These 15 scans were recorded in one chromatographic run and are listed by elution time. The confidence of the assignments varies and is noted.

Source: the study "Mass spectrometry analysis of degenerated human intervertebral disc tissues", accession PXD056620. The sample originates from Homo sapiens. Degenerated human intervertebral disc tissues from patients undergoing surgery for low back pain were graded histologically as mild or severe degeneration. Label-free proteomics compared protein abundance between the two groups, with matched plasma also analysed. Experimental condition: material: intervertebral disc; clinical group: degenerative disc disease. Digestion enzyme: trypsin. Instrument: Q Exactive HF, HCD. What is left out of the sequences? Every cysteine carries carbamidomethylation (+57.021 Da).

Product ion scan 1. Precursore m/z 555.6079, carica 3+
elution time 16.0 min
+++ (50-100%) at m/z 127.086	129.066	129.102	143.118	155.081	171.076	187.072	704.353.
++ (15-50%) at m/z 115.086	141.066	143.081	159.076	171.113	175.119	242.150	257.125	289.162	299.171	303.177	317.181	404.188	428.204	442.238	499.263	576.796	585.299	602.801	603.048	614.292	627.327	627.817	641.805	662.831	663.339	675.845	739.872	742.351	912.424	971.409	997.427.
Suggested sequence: GEAGPTGARGPEGAQGPR
Posterior probability: 90%
Could also be: none found
Matched intensity: 23% | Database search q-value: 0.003
Peak assignments: y1 175.12; y12(2+) 576.80; y13(2+) 627.33; y14(2+) 675.85; y15(2+) 704.35; y16(2+) 739.87; b2 187.07; a2 159.08; internal GAQ 257.13

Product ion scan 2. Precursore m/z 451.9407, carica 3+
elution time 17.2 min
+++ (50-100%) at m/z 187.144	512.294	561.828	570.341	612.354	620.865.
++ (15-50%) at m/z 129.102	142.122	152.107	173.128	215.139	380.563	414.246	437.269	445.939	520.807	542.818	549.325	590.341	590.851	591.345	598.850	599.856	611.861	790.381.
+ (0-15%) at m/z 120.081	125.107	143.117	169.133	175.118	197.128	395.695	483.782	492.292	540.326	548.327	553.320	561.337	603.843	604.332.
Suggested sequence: LTVGLTRRGQPR
Posterior probability: 90%
Could also be: none found
Matched intensity: 66% | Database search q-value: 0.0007
Peak assignments: y1 175.12; y8(2+) 492.29; y9(2+) 520.81; y10(2+) 570.34; y10(3+) 380.56; y11(2+) 620.87; y11(3+) 414.25; b2 215.14; y8-NH3(2+) 483.78; y9-NH3(2+) 512.29; y10-H2O(2+) 561.34; y10-NH3(2+) 561.83; y11-H2O(2+) 611.86; y11-NH3(2+) 612.35; b2-H2O 197.13; a2 187.14; precursor-H2O(3+) 445.94

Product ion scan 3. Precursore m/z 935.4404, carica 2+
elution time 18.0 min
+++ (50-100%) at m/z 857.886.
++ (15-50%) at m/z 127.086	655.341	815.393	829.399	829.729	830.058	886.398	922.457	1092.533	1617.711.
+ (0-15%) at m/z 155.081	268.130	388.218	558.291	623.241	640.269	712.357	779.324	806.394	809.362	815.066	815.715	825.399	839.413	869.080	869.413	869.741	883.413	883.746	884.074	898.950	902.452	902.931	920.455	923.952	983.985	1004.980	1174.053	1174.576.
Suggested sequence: no peptide assigned

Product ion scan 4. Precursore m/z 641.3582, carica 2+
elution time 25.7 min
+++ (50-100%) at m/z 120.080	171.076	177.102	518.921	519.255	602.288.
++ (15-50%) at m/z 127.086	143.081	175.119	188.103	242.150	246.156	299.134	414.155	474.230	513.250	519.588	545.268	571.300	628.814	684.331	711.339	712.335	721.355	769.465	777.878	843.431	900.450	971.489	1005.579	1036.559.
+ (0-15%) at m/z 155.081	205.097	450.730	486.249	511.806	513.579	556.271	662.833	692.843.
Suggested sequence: VCPRPLALEAR
Posterior probability: 90%
Could also be: none found
Matched intensity: 13% | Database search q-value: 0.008
Peak assignments: y1 175.12; y2 246.16; y9(2+) 511.81; b9 1036.56; y9-NH3 1005.58

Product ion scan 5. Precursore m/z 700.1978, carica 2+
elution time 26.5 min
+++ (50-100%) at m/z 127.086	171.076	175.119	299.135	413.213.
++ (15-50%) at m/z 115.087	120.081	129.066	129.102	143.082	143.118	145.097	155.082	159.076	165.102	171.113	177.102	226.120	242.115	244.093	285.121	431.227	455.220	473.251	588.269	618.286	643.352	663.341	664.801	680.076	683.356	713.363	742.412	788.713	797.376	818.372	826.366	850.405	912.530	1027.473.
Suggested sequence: no confident match

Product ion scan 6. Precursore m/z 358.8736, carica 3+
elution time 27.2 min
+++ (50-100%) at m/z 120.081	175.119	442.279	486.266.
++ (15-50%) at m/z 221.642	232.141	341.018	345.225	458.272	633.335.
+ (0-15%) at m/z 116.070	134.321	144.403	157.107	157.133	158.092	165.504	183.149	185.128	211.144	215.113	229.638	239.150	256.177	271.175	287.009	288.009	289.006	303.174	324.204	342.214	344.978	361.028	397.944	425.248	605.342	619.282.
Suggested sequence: VRTEFPLGR
Posterior probability: 99%
Could also be: none found
Matched intensity: 79% | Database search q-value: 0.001
Peak assignments: y1 175.12; y2 232.14; y3 345.23; y4 442.28; y4(2+) 221.64; b2 256.18; b4 486.27; b5 633.34; y1-H2O 157.11; y1-NH3 158.09; y2-NH3 215.11; y4-NH3 425.25; b2-NH3 239.15; b2-NH3(2+) 120.08; a4 458.27; a5 605.34; internal PL-CO 183.15; internal PL 211.14

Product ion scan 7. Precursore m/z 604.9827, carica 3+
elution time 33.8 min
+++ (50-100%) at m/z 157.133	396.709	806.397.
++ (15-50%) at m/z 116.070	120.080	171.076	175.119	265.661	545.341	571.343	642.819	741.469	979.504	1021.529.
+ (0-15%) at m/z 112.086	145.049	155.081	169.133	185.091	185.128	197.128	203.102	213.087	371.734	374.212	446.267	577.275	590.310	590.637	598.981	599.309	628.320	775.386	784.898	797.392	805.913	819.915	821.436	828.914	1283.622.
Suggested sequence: AISTRYTLDFDRAQR
Posterior probability: 90%
Could also be: none found
Matched intensity: 61% | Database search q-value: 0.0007
Peak assignments: y1 175.12; y3 374.21; y4(2+) 265.66; y6(2+) 396.71; y10(2+) 642.82; b2 185.13; b9 1021.53; b11 1283.62; b14(2+) 819.92; y5-NH3 628.32; y6-NH3 775.39; y13-NH3(2+) 806.40; a2 157.13; precursor-H2O(3+) 598.98; precursor-NH3(3+) 599.31; R-NH3 immonium 112.09; F immonium 120.08

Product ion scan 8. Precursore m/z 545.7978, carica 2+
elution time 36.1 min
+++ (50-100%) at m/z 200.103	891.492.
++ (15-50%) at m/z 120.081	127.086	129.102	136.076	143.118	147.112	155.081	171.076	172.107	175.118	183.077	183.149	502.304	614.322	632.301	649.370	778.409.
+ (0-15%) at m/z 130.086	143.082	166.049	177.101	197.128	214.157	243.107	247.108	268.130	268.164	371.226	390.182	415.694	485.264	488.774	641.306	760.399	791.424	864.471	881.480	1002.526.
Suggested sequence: AQLEFNQIK
Posterior probability: 95%
Could also be: none found
Matched intensity: 53% | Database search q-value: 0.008
Peak assignments: y1 147.11; y4 502.30; y5 649.37; y6 778.41; y7 891.49; b2 200.10; y1-H2O 129.10; y1-NH3 130.09; y3-NH3 371.23; y6-H2O 760.40; y8-NH3 1002.53; b2-NH3 183.08; a2 172.11; internal NQ 243.11; F immonium 120.08

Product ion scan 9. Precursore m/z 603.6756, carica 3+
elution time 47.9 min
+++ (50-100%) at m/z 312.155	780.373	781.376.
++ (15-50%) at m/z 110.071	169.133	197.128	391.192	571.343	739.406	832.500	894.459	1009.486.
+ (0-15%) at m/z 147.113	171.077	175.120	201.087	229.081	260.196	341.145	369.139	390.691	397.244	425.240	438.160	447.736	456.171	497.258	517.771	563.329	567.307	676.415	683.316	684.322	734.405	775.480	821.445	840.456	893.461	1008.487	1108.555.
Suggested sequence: SARPVLDTHGVIIFGAR
Posterior probability: 90%
Could also be: none found
Matched intensity: 15% | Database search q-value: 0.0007
Peak assignments: y1 175.12; y5 563.33; y6 676.42; y7 775.48; y8 832.50; b7 739.41; b8 840.46; b10(2+) 517.77; b11(2+) 567.31; H immonium 110.07

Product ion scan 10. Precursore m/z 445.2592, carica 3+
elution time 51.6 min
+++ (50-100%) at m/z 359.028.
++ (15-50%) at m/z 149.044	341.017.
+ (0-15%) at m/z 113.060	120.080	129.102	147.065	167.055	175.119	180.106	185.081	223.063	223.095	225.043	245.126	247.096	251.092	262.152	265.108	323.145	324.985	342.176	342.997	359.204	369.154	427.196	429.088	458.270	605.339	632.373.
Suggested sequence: NLKYLPFVPSR
Posterior probability: 90%
Could also be: none found
Matched intensity: 9% | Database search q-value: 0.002
Peak assignments: y1 175.12; y2 262.15; y3 359.20; y3(2+) 180.11; y4 458.27; y5 605.34; b5 632.37; y2-NH3 245.13; y3-NH3 342.18; F immonium 120.08

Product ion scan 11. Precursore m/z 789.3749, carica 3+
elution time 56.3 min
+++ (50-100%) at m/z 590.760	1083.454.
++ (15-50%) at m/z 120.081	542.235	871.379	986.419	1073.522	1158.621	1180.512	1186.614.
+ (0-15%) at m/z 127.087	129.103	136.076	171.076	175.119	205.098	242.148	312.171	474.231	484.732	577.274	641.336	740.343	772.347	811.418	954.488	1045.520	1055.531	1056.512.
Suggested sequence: LDGNRISETSLPPDMYECLR
Posterior probability: 90%
Could also be: none found
Matched intensity: 64% | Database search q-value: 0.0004
Peak assignments: y1 175.12; y4 577.27; y5 740.34; y6 871.38; y7 986.42; y8 1083.45; y8(2+) 542.24; y9 1180.51; y9(2+) 590.76; b10 1073.52; b11 1186.61; Y immonium 136.08

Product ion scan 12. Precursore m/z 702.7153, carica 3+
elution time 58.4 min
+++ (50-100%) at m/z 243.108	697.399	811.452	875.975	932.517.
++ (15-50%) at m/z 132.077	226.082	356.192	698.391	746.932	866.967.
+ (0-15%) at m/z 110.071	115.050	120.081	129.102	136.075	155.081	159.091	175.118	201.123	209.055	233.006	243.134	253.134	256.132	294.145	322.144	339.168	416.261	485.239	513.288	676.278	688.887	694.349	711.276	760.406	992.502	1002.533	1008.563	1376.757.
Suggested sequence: NQLEEVPSALPRNLEQLR
Posterior probability: 90%
Could also be: none found
Matched intensity: 73% | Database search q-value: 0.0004
Peak assignments: y1 175.12; y3 416.26; y12(2+) 697.40; y13(2+) 746.93; y14(2+) 811.45; y15(2+) 875.98; y16(2+) 932.52; b2 243.11; b3 356.19; b4 485.24; y8-NH3 1008.56; y12-NH3 1376.76; y12-NH3(2+) 688.89; y15-H2O(2+) 866.97; b2-NH3 226.08; b3-NH3 339.17; internal LE 243.13

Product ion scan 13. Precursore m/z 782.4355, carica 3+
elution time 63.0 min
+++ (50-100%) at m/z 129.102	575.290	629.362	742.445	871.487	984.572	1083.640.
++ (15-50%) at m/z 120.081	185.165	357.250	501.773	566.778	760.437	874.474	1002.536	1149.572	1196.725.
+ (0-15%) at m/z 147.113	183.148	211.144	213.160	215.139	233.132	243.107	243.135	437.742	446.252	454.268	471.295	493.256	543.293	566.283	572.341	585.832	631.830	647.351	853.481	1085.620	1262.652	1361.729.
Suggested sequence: KVTFNGLNQM[+15.9949]IVIELGTNPLK
Posterior probability: 99%
Could also be: none found
Matched intensity: 93% | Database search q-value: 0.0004
Peak assignments: y1 147.11; y3 357.25; y4 471.30; y5 572.34; y6 629.36; y7 742.45; y8 871.49; y9 984.57; y10 1083.64; y11 1196.73; b6 647.35; b7 760.44; b8 874.47; b8(2+) 437.74; b9 1002.54; b9(2+) 501.77; b10 1149.57; b10(2+) 575.29; b11 1262.65; b11(2+) 631.83; b12 1361.73; y1-H2O 129.10; y4-NH3 454.27; y8-H2O 853.48; b2-NH3 211.14; b9-NH3(2+) 493.26; b10-H2O(2+) 566.28; b10-NH3(2+) 566.78; internal IV-CO 185.17; internal IV 213.16; internal IE-CO 215.14; internal NQ 243.11; internal IE 243.14; F immonium 120.08

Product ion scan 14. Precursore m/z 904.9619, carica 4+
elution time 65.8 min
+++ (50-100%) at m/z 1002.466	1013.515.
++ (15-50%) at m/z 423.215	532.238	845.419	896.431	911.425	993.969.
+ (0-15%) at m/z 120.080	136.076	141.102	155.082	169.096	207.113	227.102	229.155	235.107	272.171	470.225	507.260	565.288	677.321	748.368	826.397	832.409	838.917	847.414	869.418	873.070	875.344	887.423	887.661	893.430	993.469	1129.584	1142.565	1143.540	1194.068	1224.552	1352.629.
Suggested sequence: AYANDKFTPSEQVEGVVVTLVNLEPAPGFSANPR
Posterior probability: 90%
Could also be: none found
Matched intensity: 52% | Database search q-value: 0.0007
Peak assignments: y2 272.17; y7 748.37; y8 845.42; y8(2+) 423.22; y10 1013.52; y10(2+) 507.26; y11 1142.57; b2 235.11; b8 911.43; b11 1224.55; a2 207.11; internal PA-CO 141.10; internal PG 155.08; internal PA 169.10; internal EP 227.10; F immonium 120.08; Y immonium 136.08

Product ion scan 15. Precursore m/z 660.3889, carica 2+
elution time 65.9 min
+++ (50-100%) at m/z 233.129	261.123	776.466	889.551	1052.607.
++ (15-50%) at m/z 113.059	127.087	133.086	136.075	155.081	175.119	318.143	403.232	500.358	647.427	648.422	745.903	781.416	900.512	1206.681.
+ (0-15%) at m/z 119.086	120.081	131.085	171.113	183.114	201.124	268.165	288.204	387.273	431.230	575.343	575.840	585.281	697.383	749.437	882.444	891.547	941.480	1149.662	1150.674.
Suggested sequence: LGPYLEFLVLR
Posterior probability: 99%
Could also be: none found
Matched intensity: 76% | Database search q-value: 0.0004
Peak assignments: y1 175.12; y2 288.20; y3 387.27; y4 500.36; y5 647.43; y6 776.47; y7 889.55; y8 1052.61; y9 1149.66; y9(2+) 575.34; y10 1206.68; b2 171.11; b3 268.17; b4 431.23; a4 403.23; internal GP-CO 127.09; internal GP 155.08; internal PY-CO 233.13; internal PY 261.12; internal GPY 318.14; F immonium 120.08; Y immonium 136.08; y9(2+) 13C 575.84; y9 13C 1150.67